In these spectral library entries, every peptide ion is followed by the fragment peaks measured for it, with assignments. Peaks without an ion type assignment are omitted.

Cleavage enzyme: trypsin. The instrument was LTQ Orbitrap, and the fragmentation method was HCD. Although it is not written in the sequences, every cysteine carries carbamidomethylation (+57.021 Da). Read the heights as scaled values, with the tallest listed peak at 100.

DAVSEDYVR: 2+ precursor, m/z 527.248
129.113	4	imm. R
136.076	29	imm. Y
158.092	3	y1-NH3
159.076	37	a2
175.119	16	y1
187.071	46	b2
258.146	3	a3
286.140	7	b3
437.251	15	y3
552.275	16	y4
681.320	19	y5
768.353	100	y6
867.422	22	y7
Match confidence: 0.99